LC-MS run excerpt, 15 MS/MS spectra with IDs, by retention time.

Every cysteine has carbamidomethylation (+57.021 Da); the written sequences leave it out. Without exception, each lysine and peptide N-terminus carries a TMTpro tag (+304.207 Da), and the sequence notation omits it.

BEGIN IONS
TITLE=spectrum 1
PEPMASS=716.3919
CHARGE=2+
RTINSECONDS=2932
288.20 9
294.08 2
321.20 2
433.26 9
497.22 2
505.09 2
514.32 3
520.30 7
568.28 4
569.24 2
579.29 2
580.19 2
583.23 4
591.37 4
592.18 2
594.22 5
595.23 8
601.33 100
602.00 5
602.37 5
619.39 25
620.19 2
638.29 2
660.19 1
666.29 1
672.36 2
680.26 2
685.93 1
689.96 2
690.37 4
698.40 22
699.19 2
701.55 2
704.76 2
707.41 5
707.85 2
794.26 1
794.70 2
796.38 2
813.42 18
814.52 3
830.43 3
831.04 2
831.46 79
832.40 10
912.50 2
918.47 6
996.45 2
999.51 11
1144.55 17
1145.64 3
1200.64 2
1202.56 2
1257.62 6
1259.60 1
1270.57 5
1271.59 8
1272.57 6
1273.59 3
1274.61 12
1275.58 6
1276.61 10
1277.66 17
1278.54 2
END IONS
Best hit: QSVPDSPELR
Match probability: 0.99
Modifications: only the fixed ones
Elemental formula: C55[13C]7H103N15[15N]2O21
Mass error: +0.2 ppm
Observed mass: 1430.769 Da
Order not shown by the fragments: P4-D5, P7-E8
Interpreted peaks:
mz,ion
288.20,y2
433.26,b1
514.32,y4
520.30,b2
583.23,y5-H2O
591.37,a3
601.33,y5
619.39,b3
620.19,b3 13C
698.40,b4-H2O
707.41,precursor-H2O^2+
813.42,y7
831.46,b5
832.40,b5 13C
912.50,y8
918.47,b6
999.51,y9
1144.55,b8
1145.64,b8 13C
1257.62,b9

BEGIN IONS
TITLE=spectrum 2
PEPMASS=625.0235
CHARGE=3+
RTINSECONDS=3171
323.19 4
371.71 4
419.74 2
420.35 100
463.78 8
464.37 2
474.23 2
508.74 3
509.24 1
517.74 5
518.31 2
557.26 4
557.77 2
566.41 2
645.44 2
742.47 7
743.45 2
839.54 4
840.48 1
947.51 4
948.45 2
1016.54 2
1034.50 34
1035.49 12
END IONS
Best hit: EPSTEVSPPPPK
Match probability: 0.90
Modifications: only the fixed ones
Elemental formula: C72[13C]14H139N15[15N]4O26
Mass error: -0.2 ppm
Observed mass: 1872.049 Da
Order not shown by the fragments: E1-V6, P10-K12
Interpreted peaks:
mz,ion
323.19,y3^2+
371.71,y4^2+
420.35,y5^2+
463.78,y6^2+
474.23,b6^2+
508.74,b7-H2O^2+
517.74,b7^2+
557.26,b8-H2O^2+
566.41,b8^2+
645.44,y3
742.47,y4
743.45,y4 13C
839.54,y5
840.48,y5 13C
947.51,b6
948.45,b6 13C
1034.50,b7
1035.49,b7 13C

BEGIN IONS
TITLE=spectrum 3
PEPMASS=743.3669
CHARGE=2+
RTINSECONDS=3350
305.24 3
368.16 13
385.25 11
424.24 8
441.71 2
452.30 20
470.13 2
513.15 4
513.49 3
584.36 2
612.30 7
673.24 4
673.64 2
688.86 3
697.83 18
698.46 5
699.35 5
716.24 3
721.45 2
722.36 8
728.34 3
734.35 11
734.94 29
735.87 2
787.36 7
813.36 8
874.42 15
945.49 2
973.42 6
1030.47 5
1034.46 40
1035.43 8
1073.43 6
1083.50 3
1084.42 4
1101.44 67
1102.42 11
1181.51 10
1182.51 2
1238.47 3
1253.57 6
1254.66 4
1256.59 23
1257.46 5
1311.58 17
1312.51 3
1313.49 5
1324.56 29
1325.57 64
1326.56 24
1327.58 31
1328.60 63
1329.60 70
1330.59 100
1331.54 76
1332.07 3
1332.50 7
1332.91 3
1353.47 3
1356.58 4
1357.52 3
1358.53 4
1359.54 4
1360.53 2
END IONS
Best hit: FCSNCGAPLR
Match probability: 0.99
Modifications: only the fixed ones
Elemental formula: C56[13C]7H101N17[15N]2O18S2
Mass error: +0.2 ppm
Observed mass: 1484.719 Da
Order not shown by the fragments: P8-L9
Interpreted peaks:
mz,ion
368.16,y3-NH3
385.25,y3
424.24,a1
452.30,b1
584.36,a2
612.30,b2
699.35,b3
734.35,precursor-H2O^2+
787.36,y7
813.36,b4
874.42,y8
945.49,a5
973.42,b5
1030.47,b6
1034.46,y9
1035.43,y9 13C
1083.50,b7-H2O
1084.42,b7-NH3
1101.44,b7
1102.42,b7 13C
1181.51,b8-NH3
1182.51,b8-NH3 13C
1311.58,b9
1312.51,b9 13C

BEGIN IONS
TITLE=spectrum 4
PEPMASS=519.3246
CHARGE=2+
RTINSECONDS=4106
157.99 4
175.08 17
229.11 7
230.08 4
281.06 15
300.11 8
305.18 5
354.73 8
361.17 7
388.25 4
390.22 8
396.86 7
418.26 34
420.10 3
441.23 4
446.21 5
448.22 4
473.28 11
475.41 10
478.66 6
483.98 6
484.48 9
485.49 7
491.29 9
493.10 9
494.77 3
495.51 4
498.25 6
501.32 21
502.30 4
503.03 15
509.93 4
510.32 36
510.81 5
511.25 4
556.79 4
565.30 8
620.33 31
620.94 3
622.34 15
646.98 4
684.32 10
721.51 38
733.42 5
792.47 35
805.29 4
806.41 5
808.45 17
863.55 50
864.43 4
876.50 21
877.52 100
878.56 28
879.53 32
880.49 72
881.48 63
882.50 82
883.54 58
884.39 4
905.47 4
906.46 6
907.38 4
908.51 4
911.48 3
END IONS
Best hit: LFGVAAR
Match probability: 0.99
Modifications: only the fixed ones
Elemental formula: C42[13C]7H81N11[15N]2O11
Mass error: -0.7 ppm
Observed mass: 1036.635 Da
Order not shown by the fragments: none
Interpreted peaks:
mz,ion
157.99,y1-NH3
175.08,y1
229.11,y2-NH3
300.11,y3-NH3
390.22,a1
418.26,b1
473.28,y5
510.32,precursor-H2O^2+
565.30,b2
620.33,y6
622.34,b3
721.51,b4
792.47,b5
863.55,b6
864.43,b6 13C

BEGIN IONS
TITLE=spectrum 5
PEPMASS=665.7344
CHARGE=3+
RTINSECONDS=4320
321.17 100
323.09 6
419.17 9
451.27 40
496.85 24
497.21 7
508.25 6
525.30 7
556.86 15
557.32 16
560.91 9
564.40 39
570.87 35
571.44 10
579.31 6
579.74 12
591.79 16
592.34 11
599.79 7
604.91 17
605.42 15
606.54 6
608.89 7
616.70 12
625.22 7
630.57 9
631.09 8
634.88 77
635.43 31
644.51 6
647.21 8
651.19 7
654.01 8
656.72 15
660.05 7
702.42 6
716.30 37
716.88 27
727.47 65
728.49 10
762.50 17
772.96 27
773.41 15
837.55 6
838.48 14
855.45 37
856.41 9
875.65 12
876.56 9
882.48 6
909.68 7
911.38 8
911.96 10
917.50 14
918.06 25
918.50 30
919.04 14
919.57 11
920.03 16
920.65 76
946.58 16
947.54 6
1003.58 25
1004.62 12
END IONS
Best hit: TLSGVLAGHQYLK
Match probability: 0.99
Modifications: only the fixed ones
Elemental formula: C79[13C]14H153N19[15N]4O24
Mass error: +0.2 ppm
Observed mass: 1994.181 Da
Order not shown by the fragments: T1-V5
Interpreted peaks:
mz,ion
451.27,y1
496.85,y5^2+
525.30,y6^2+
560.91,y7^2+
564.40,y2
570.87,b9^2+
634.88,b10^2+
716.30,b11^2+
727.47,y3
728.49,y3 13C
762.50,b5
772.96,b12^2+
837.55,y4-H2O
838.48,y4-NH3
855.45,y4
856.41,y4 13C
875.65,b6
876.56,b6 13C
946.58,b7
947.54,b7 13C
1003.58,b8
1004.62,b8 13C

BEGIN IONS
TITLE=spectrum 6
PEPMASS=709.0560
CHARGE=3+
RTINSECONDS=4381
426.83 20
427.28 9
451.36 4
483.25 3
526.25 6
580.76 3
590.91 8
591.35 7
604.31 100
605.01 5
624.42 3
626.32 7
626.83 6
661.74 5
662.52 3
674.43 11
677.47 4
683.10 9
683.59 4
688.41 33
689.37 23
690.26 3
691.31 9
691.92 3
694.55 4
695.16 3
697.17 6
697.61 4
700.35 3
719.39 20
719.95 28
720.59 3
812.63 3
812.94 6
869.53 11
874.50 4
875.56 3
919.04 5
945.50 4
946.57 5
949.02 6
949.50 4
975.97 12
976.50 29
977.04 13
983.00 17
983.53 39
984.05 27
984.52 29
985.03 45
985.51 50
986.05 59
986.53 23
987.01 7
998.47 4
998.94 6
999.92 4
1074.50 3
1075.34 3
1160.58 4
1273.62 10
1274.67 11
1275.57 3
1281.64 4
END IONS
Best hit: KDAQEAADWLVDR
Match probability: 0.90
Modifications: only the fixed ones
Elemental formula: C81[13C]14H151N21[15N]4O29
Mass error: +0.1 ppm
Observed mass: 2124.146 Da
Order not shown by the fragments: K1-D2, A3-Q4, A7-D8, L10-D12
Interpreted peaks:
mz,ion
426.83,b2^2+
626.32,b6^2+
688.41,y5
719.39,b8^2+
812.63,b9^2+
874.50,y7
945.50,y8
976.50,b12^2+
1074.50,y9
1273.62,y11

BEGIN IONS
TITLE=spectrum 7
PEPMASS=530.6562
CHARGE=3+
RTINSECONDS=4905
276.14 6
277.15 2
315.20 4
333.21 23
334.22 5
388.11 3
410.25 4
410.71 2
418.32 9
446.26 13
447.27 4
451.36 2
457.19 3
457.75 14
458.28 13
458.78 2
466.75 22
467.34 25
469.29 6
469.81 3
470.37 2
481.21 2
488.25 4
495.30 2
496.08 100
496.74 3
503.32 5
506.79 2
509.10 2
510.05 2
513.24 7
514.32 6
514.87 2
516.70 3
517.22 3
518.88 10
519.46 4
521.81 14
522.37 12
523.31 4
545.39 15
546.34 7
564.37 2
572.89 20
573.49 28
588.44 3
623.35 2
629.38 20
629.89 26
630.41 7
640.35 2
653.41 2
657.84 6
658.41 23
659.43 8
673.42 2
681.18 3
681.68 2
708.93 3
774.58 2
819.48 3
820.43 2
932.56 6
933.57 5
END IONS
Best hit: LAGGDTLIVIGTR
Match probability: 0.99
Modifications: only the fixed ones
Elemental formula: C64[13C]7H125N17[15N]2O21
Mass error: -0.3 ppm
Observed mass: 1588.947 Da
Order not shown by the fragments: A2-T6, T12-R13
Interpreted peaks:
mz,ion
276.14,y2
315.20,y3-H2O
333.21,y3
410.25,b6^2+
418.32,b1
446.26,y4
447.27,y4 13C
457.75,b7-H2O^2+
466.75,b7^2+
545.39,y5
572.89,b9^2+
629.38,b10^2+
658.41,y6
659.43,y6 13C
819.48,b6
932.56,b7

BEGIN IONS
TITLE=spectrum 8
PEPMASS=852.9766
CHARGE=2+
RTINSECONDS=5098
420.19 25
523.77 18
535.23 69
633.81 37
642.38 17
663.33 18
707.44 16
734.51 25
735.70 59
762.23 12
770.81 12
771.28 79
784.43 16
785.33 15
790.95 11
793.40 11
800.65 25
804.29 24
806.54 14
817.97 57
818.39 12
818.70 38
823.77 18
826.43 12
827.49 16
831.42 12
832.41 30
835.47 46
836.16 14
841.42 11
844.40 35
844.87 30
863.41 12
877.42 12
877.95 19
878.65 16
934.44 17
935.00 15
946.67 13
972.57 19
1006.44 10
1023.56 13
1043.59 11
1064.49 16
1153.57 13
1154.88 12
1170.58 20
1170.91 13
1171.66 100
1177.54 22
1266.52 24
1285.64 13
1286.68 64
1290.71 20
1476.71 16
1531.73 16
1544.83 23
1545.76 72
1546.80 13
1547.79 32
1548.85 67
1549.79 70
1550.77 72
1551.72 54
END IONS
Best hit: DDQAETVLLGLAR
Match probability: 0.90
Modifications: only the fixed ones
Elemental formula: C67[13C]7H126N18[15N]2O25
Mass error: +0.5 ppm
Observed mass: 1703.939 Da
Order not shown by the fragments: T6-V7, L8-R13
Interpreted peaks:
mz,ion
420.19,b1
535.23,b2
642.38,y6
663.33,b3
734.51,b4
835.47,a5
844.40,precursor-H2O^2+
863.41,b5
1153.57,y11-NH3
1170.58,y11
1285.64,y12

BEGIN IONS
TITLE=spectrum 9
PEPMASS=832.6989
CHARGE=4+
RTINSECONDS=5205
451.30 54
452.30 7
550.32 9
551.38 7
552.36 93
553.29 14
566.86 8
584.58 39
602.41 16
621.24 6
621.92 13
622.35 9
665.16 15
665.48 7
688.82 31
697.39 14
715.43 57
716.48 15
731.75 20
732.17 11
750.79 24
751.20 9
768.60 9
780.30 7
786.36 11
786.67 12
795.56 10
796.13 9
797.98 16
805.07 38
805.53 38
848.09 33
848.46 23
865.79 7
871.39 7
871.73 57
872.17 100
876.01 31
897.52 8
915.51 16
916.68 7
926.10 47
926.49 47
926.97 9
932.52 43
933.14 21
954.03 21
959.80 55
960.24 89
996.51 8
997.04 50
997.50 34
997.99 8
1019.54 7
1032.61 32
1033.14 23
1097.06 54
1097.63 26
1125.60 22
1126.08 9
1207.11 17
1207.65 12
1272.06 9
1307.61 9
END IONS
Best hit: IAESGGAELADKLEAEGYEAYTK
Match probability: 0.99
Modifications: only the fixed ones
Elemental formula: C129[13C]21H238N28[15N]6O49
Mass error: -1.2 ppm
Observed mass: 3326.766 Da
Order not shown by the fragments: I1-E8, L9-K12
Interpreted peaks:
mz,ion
451.30,y1
452.30,y1 13C
552.36,y2
553.29,y2 13C
697.39,y3-H2O
715.43,y3
716.48,y3 13C
780.30,y11-H2O^2+
786.67,y4
876.01,b12^2+
897.52,y5-H2O
915.51,y5
916.68,y5 13C
932.52,b13^2+
996.51,y12-H2O^2+
997.04,b14^2+
1019.54,b8
1032.61,b15^2+
1097.06,b16^2+
1125.60,b17^2+
1207.11,b18^2+
1272.06,b19^2+
1307.61,b20^2+

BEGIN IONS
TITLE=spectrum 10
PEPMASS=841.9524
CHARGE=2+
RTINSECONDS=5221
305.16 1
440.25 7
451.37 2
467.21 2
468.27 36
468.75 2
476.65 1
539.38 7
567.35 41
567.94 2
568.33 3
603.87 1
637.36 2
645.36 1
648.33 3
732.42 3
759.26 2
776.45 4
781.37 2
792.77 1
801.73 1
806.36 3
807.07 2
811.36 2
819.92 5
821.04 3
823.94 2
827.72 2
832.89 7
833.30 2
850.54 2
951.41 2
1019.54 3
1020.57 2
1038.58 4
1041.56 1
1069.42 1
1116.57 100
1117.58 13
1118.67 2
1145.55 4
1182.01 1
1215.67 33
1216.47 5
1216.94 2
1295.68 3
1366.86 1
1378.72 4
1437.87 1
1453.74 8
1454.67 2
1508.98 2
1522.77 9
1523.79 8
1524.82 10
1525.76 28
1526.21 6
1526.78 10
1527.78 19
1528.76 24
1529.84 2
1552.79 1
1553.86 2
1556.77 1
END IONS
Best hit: YVPWTSWAAAAR
Match probability: 0.99
Modifications: only the fixed ones
Elemental formula: C74[13C]7H116N18[15N]2O19
Mass error: +0.1 ppm
Observed mass: 1681.890 Da
Order not shown by the fragments: W7-A8, A9-R12
Interpreted peaks:
mz,ion
440.25,a1
468.27,b1
539.38,a2
567.35,b2
732.42,y7
832.89,precursor-H2O^2+
850.54,b4
1019.54,y9
1038.58,b6
1116.57,y10
1117.58,y10 13C
1215.67,y11
1216.47,y11 13C
1295.68,b8

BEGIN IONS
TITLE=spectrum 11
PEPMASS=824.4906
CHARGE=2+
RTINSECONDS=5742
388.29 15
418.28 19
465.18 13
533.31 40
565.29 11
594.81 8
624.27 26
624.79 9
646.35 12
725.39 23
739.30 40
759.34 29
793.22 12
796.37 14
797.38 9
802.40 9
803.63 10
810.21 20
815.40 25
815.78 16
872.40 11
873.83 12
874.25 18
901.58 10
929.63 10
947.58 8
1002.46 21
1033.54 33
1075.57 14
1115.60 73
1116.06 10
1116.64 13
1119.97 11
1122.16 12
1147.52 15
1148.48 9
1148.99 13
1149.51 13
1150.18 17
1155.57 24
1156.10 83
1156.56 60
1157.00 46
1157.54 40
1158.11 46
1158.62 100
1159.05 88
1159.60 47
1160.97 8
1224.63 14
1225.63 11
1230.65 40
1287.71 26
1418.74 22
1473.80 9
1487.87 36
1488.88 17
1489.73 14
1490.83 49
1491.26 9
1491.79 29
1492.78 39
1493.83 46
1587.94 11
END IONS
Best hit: LDLTTVQLVWR
Match probability: 0.99
Modifications: only the fixed ones
Elemental formula: C70[13C]7H127N17[15N]2O20
Mass error: -0.8 ppm
Observed mass: 1646.967 Da
Order not shown by the fragments: T5-V6, L8-V9
Interpreted peaks:
mz,ion
418.28,b1
533.31,b2
646.35,b3
815.40,precursor-H2O^2+
901.58,y7
929.63,b6-H2O
947.58,b6
1002.46,y8
1075.57,b7
1115.60,y9
1230.65,y10
1287.71,b9
1473.80,b10

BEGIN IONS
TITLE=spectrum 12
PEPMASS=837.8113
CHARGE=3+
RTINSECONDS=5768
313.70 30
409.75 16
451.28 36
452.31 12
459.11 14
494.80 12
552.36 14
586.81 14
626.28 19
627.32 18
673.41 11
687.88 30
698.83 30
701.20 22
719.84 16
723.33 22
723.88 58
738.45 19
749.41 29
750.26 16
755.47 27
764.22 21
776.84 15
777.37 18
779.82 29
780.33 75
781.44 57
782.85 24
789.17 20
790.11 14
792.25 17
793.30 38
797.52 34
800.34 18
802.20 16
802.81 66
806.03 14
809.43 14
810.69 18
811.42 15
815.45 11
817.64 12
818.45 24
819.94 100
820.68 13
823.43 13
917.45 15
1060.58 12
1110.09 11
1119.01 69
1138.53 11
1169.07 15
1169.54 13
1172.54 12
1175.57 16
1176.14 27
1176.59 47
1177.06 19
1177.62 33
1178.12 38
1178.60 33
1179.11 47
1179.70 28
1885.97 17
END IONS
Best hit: SAGVGAAVALALGEAEVDVPVRR
Match probability: 0.90
Modifications: only the fixed ones
Elemental formula: C103[13C]7H188N30[15N]2O34
Mass error: -0.8 ppm
Observed mass: 2510.412 Da
Order not shown by the fragments: A2-A7, L10-A11, L12-G13, E14-D18, V19-R22
Interpreted peaks:
mz,ion
313.70,y5^2+
409.75,y11^3+ or b7^2+
494.80,b9^2+
586.81,b11^2+
626.28,y5
723.33,y6-H2O
789.17,y15-H2O^2+
800.34,b7-H2O
818.45,b7
823.43,y7-NH3
917.45,b8
1060.58,y22^2+
1169.07,b22^2+
1169.54,y10
1172.54,b11
1885.97,b18

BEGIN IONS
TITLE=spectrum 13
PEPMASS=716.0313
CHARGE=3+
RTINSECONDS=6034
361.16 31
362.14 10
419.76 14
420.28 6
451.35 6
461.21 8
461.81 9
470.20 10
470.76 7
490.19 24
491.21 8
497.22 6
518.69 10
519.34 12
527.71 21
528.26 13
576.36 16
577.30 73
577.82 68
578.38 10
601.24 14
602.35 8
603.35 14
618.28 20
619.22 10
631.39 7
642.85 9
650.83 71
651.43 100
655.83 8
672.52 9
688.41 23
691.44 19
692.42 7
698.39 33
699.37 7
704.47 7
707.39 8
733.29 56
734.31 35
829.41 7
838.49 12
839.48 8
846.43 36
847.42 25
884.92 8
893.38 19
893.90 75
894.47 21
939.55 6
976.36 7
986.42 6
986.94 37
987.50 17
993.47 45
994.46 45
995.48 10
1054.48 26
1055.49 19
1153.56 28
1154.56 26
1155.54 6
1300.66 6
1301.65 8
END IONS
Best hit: TGIDFTDVFLDQEWR
Match probability: 0.99
Modifications: only the fixed ones
Elemental formula: C92[13C]7H145N21[15N]2O30
Mass error: +0.8 ppm
Observed mass: 2145.072 Da
Order not shown by the fragments: T1-I3
Interpreted peaks:
mz,ion
361.16,y2
362.14,y2 13C
490.19,y3
491.21,y3 13C
497.22,y7^2+
518.69,b7-H2O^2+
527.71,b7^2+
576.36,b3
577.30,b8^2+
601.24,y4-NH3
618.28,y4
619.22,y4 13C
650.83,b9^2+
691.44,b4
692.42,b4 13C
698.39,b10-H2O^2+
707.39,b10^2+
733.29,y5
734.31,y5 13C
838.49,b5
839.48,b5 13C
846.43,y6
847.42,y6 13C
893.90,b13^2+
939.55,b6
976.36,y7-NH3
986.94,b14^2+
993.47,y7
1054.48,b7
1055.49,b7 13C
1153.56,b8
1154.56,b8 13C
1300.66,b9

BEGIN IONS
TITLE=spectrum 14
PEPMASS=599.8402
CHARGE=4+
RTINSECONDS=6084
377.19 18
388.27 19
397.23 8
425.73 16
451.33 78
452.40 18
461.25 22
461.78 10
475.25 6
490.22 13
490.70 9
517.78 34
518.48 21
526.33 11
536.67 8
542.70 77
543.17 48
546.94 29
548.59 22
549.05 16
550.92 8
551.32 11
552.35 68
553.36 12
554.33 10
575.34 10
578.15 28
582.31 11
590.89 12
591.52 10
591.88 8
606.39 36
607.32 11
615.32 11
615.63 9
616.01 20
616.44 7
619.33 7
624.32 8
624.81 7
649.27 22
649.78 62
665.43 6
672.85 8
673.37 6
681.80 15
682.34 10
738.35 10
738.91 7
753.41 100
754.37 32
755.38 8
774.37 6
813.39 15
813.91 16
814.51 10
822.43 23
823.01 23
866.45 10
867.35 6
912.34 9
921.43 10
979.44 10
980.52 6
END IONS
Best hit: VAMFPAIDPADVEALTK
Match probability: 0.99
Modifications: only the fixed ones
Elemental formula: C97[13C]14H180N20[15N]4O31S
Mass error: -0.1 ppm
Observed mass: 2395.332 Da
Order not shown by the fragments: V1-A2, P5-A6, P9-A14
Interpreted peaks:
mz,ion
451.33,y1
452.40,y1 13C
475.25,b2
552.35,y2
553.36,y2 13C
575.34,b8^2+
606.39,b3
607.32,b3 13C
624.32,y9^2+ or b9^2+
665.43,y3
672.85,y10-H2O^2+
681.80,y10^2+
738.35,y11^2+
753.41,b4
754.37,b4 13C
866.45,b14^2+
921.43,b6

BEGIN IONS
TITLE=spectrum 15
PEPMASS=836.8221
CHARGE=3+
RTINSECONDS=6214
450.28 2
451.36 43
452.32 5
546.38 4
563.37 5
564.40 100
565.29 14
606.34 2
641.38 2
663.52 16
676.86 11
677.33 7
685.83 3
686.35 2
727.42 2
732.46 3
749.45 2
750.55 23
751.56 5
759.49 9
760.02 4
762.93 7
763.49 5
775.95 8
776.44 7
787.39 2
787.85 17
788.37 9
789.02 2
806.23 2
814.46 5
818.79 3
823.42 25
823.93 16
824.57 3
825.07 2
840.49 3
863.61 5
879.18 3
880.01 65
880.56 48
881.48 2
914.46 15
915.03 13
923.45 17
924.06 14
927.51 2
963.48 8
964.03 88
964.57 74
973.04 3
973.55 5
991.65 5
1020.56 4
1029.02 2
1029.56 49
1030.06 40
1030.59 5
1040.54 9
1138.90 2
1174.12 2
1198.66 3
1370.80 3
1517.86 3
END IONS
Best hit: TGTYLSIGTTAFGAISVLK
Match probability: 0.99
Modifications: only the fixed ones
Elemental formula: C103[13C]14H192N22[15N]4O33
Mass error: -2.1 ppm
Observed mass: 2507.444 Da
Order not shown by the fragments: T1-Y4, G8-T9, T10-A11, V17-L18
Interpreted peaks:
mz,ion
451.36,y1
452.32,y1 13C
564.40,y2 or b3
641.38,b10-H2O^2+
663.52,y3
676.86,b11-H2O^2+
685.83,b11^2+
727.42,b4
732.46,y4-H2O
750.55,y4
751.56,y4 13C
759.49,b12^2+
787.85,b13^2+
814.46,b14-H2O^2+
823.42,b14^2+
840.49,b5
863.61,y5
880.01,b15^2+
914.46,b16-H2O^2+
923.45,b16^2+
927.51,b6
964.03,b17-H2O^2+
991.65,y7
1020.56,b18-H2O^2+
1029.56,b18^2+
1040.54,b7
1198.66,b9
1370.80,b11
1517.86,b12

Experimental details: The sample under study is from Streptomyces formicae. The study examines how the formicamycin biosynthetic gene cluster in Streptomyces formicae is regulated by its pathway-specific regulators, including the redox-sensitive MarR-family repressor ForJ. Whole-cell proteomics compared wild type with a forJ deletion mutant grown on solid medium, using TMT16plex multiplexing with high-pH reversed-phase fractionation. Recorded for this sample: material: whole-cell biomass; medium: SFM agar; time: 5 days growth. Protein cleavage by trypsin. Run on Orbitrap Eclipse, fragmented with CID. Fragments were measured at unit resolution, so match them within 0.5 m/z.